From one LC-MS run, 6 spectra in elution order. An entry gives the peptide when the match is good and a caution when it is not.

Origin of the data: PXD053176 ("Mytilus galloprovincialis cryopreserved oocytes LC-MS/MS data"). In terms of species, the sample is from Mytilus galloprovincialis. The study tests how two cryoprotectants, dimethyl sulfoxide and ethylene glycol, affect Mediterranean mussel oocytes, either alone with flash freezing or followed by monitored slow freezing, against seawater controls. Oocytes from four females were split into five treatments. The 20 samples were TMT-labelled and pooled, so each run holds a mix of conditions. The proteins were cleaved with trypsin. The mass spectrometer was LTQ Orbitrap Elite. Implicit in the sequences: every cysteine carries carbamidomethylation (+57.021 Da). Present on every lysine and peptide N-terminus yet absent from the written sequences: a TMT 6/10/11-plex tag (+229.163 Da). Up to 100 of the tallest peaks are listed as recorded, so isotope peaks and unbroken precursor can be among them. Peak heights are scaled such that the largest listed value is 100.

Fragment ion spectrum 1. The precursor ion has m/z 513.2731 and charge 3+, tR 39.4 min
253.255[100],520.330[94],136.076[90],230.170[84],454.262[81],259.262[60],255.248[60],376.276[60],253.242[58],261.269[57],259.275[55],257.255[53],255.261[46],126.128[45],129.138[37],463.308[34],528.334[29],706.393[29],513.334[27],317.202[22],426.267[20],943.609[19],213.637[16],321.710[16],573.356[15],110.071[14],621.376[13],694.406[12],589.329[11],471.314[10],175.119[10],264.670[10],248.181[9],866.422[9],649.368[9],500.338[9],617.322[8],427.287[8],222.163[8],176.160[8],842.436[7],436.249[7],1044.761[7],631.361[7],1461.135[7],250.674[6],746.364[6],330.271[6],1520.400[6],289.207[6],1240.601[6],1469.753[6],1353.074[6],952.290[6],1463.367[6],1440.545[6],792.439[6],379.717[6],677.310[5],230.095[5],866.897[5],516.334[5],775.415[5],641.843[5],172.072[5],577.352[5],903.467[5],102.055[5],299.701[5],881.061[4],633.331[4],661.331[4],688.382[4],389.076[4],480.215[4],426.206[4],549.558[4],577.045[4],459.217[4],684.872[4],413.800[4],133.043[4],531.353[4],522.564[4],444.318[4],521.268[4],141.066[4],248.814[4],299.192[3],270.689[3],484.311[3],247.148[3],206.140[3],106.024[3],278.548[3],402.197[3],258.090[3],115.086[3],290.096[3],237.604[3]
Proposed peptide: SHYEGNTGSK
Confidence in the match: secure, 99%
Modifications: only the fixed ones; Precursor neutral mass: 1536.797 Da
Peak annotations: [(376.276, "y1"), (463.308, "y2"), (520.330, "y3"), (621.376, "y4"), (792.439, "y6"), (317.202, "b1"), (454.262, "b2"), (617.322, "b3"), (746.364, "b4"), (402.197, "b5 2+"), (459.217, "b6 2+"), (775.415, "y6-NH3"), (903.467, "y7-H2O"), (436.249, "b2-H2O"), (289.207, "a1"), (426.267, "a2"), (589.329, "a3"), (102.055, "imm E"), (110.071, "imm H"), (136.076, "imm Y"), (230.170, "tag ion"), (126.128, "reporter ion"), (129.138, "reporter ion")]

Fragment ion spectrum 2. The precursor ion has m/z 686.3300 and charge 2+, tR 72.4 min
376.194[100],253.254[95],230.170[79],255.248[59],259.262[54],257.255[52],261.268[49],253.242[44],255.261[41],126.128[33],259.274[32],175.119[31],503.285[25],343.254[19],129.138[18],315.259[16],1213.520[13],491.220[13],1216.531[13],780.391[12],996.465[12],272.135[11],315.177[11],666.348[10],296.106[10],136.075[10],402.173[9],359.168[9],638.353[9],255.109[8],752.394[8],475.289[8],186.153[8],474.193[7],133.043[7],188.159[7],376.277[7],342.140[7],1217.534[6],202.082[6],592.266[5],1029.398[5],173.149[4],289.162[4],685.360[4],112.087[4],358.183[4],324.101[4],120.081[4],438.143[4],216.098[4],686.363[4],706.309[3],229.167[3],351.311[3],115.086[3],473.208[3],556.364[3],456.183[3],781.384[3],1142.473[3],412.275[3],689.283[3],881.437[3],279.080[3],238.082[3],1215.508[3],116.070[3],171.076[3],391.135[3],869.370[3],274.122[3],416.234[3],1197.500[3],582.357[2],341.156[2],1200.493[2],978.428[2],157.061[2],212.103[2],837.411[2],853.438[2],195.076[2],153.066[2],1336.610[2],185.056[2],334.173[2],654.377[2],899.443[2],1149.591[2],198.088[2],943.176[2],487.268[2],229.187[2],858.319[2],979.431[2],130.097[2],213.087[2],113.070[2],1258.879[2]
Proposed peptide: LCYNTN[Deamidated]SNR
Confidence in the match: secure, 99%
Modifications: deamidation on N6; Precursor neutral mass: 1370.645 Da
Peak annotations: [(175.119, "y1"), (289.162, "y2"), (376.194, "y3"), (491.220, "y4"), (592.266, "y5"), (706.309, "y6"), (869.370, "y7"), (1029.398, "y8"), (343.254, "b1"), (503.285, "b2"), (666.348, "b3"), (780.391, "b4"), (881.437, "b5"), (996.465, "b6"), (272.135, "y2-NH3"), (358.183, "y3-H2O"), (359.168, "y3-NH3"), (473.208, "y4-H2O"), (474.193, "y4-NH3"), (689.283, "y6-NH3"), (315.259, "a1"), (475.289, "a2"), (638.353, "a3"), (752.394, "a4"), (853.438, "a5"), (438.143, "int CYN"), (112.087, "imm R-NH3"), (133.043, "imm C(cam)"), (136.075, "imm Y"), (230.170, "tag ion"), (126.128, "reporter ion"), (129.138, "reporter ion")]

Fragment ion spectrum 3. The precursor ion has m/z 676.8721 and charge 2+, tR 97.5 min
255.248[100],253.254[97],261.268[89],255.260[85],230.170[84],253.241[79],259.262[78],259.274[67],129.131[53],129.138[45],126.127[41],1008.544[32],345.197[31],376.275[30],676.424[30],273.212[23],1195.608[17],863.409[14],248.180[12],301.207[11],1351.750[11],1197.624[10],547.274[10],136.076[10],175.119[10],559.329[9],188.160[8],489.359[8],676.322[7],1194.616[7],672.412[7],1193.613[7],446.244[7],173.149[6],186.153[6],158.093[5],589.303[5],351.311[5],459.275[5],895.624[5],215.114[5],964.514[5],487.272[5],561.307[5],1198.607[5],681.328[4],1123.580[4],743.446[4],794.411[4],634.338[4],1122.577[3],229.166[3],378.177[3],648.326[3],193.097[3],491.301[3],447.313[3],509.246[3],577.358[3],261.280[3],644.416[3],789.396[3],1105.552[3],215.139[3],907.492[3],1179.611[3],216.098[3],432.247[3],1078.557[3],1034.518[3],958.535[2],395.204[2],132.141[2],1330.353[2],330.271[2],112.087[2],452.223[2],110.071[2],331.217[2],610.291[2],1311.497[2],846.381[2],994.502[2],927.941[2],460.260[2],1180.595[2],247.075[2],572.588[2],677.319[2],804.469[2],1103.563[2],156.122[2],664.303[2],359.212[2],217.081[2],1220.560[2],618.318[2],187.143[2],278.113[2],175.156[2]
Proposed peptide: N[Deamidated]TILATGGYGR
Confidence in the match: probable, 90%
Modifications: deamidation on N1; Precursor neutral mass: 1351.730 Da
Peak annotations: [(175.119, "y1"), (395.204, "y3"), (452.223, "y4"), (509.246, "y5"), (610.291, "y6"), (681.328, "y7"), (794.411, "y8"), (907.492, "y9"), (1008.544, "y10"), (345.197, "b1"), (446.244, "b2"), (559.329, "b3"), (672.412, "b4"), (743.446, "b5"), (958.535, "b8"), (158.093, "y1-NH3"), (215.114, "y2-NH3"), (378.177, "y3-NH3"), (664.303, "y7-NH3"), (644.416, "a4"), (112.087, "imm R-NH3"), (136.076, "imm Y"), (230.170, "tag ion"), (126.127, "reporter ion"), (129.131, "reporter ion"), (129.138, "reporter ion")]

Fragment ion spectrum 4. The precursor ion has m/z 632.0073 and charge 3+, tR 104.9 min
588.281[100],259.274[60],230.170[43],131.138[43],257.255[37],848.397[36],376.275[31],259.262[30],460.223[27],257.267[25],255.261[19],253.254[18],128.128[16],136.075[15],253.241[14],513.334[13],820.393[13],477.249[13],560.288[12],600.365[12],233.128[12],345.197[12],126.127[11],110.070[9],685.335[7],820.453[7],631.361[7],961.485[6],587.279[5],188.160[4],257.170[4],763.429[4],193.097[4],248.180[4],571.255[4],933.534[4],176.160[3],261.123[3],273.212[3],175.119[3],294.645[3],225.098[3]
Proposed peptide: N[Deamidated]DQPYILGYSHK
Confidence in the match: secure, 99%
Modifications: deamidation on N1; Precursor neutral mass: 1893.000 Da
Peak annotations: [(376.275, "y1"), (513.334, "y2"), (257.170, "y2 2+"), (600.365, "y3"), (763.429, "y4"), (820.453, "y5"), (933.534, "y6"), (345.197, "b1"), (460.223, "b2"), (588.281, "b3"), (685.335, "b4"), (848.397, "b5"), (961.485, "b6"), (571.255, "b3-NH3"), (560.288, "a3"), (225.098, "int SH"), (233.128, "int PY-CO"), (261.123, "int PY"), (110.070, "imm H"), (136.075, "imm Y"), (230.170, "tag ion"), (126.127, "reporter ion"), (128.128, "reporter ion"), (131.138, "reporter ion")]

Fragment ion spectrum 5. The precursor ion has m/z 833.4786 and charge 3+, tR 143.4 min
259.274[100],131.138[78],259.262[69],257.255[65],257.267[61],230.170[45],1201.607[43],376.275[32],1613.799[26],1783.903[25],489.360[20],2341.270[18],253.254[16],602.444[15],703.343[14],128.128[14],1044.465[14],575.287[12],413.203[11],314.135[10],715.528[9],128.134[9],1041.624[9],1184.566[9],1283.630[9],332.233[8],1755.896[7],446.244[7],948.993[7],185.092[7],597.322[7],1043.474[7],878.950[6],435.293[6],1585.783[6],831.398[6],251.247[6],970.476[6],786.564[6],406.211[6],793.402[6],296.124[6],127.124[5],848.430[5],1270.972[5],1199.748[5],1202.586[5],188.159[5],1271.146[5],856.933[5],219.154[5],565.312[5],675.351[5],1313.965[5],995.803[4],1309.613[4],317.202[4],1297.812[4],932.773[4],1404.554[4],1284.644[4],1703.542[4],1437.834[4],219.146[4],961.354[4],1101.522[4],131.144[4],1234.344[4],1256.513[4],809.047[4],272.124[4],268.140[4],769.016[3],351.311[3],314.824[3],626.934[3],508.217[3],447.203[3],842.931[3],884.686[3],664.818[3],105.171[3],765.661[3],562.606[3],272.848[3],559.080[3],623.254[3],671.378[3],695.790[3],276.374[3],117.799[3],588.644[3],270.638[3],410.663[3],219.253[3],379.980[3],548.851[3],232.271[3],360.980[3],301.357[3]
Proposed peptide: SEEQQRVDVPSEVALLIK
Confidence in the match: favoured, 75%
Precursor neutral mass: 2497.414 Da
Peak annotations: [(376.275, "y1"), (489.360, "y2"), (602.444, "y3"), (715.528, "y4"), (786.564, "y5"), (317.202, "b1"), (446.244, "b2"), (575.287, "b3"), (703.343, "b4"), (831.398, "b5"), (1201.607, "b8"), (1613.799, "b12"), (856.933, "b13 2+"), (1783.903, "b14"), (948.993, "b15 2+"), (970.476, "b6-NH3"), (1184.566, "b8-NH3"), (848.430, "b13-NH3 2+"), (675.351, "a4"), (1755.896, "a14"), (296.124, "int PSE-H2O"), (314.135, "int PSE"), (413.203, "int VPSE"), (597.322, "int PSEVAL"), (230.170, "tag ion"), (127.124, "reporter ion"), (128.128, "reporter ion"), (128.134, "reporter ion"), (131.138, "reporter ion"), (131.144, "reporter ion")]

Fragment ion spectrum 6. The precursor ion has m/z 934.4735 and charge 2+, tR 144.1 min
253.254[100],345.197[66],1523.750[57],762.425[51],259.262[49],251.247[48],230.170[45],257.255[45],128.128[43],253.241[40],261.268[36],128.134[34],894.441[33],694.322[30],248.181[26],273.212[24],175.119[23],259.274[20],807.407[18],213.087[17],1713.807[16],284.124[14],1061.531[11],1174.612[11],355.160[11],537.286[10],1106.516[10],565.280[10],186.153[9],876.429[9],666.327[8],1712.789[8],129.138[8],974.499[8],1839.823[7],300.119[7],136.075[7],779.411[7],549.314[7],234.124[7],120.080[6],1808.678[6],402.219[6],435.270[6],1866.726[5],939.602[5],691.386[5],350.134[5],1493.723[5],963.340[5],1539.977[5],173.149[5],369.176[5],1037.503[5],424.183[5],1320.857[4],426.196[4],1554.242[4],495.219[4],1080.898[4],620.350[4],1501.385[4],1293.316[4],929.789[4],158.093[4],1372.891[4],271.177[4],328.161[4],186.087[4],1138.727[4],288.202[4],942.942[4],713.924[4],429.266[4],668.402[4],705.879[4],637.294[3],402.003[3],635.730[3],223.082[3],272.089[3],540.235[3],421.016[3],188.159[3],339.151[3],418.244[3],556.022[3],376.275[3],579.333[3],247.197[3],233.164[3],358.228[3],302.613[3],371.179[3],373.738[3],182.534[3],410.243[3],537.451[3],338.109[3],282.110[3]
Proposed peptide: N[Deamidated]GYELSPDAAANFIR
Confidence in the match: secure, 99%
Modifications: deamidation on N1; Precursor neutral mass: 1866.932 Da
Peak annotations: [(175.119, "y1"), (288.202, "y2"), (435.270, "y3"), (549.314, "y4"), (620.350, "y5"), (691.386, "y6"), (762.425, "y7"), (974.499, "y9"), (1061.531, "y10"), (1174.612, "y11"), (1523.750, "y14"), (345.197, "b1"), (402.219, "b2"), (565.280, "b3"), (694.322, "b4"), (807.407, "b5"), (894.441, "b6"), (1106.516, "b8"), (158.093, "y1-NH3"), (271.177, "y2-NH3"), (418.244, "y3-NH3"), (876.429, "b6-H2O"), (537.286, "a3"), (666.327, "a4"), (779.411, "a5"), (282.110, "int SPD-H2O"), (284.124, "int PDA"), (300.119, "int SPD"), (328.161, "int AAAN"), (350.134, "int GYE"), (355.160, "int PDAA"), (426.196, "int PDAAA"), (120.080, "imm F"), (136.075, "imm Y"), (230.170, "tag ion"), (128.128, "reporter ion"), (128.134, "reporter ion"), (129.138, "reporter ion")]